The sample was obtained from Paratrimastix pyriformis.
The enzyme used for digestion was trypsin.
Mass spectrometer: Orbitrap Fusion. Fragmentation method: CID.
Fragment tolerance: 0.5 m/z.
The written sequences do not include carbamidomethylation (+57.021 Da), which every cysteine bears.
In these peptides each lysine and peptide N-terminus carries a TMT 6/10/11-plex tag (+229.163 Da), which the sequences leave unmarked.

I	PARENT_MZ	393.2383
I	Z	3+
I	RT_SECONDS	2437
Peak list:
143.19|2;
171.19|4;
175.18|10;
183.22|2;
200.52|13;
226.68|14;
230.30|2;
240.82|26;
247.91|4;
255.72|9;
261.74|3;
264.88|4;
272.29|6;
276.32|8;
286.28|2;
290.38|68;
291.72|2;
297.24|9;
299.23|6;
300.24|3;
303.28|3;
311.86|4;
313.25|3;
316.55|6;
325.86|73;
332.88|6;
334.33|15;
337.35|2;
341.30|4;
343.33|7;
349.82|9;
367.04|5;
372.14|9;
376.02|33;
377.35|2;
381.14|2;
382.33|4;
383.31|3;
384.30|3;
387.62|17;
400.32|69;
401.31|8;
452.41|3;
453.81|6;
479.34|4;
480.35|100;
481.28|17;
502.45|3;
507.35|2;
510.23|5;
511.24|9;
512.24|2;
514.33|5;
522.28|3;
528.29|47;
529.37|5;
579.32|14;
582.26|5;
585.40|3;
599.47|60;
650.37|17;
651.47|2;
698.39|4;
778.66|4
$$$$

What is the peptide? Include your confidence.
LHVAQPQR (confidence 99%)

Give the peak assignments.
175.18 y1, 303.28 y2, 400.32 y3, 528.29 y4, 264.88 y4++, 599.47 y5, 698.39 y6, 349.82 y6++, 343.33 b1, 480.35 b2, 240.82 b2++, 579.32 b3, 290.38 b3++, 650.37 b4, 325.86 b4++, 778.66 b5, 502.45 b7++, 452.41 a2, 387.62 precursor-H2O+++, 401.31 y3 M+1, 481.28 b2 M+1, 529.37 y4 M+1, 651.47 b4 M+1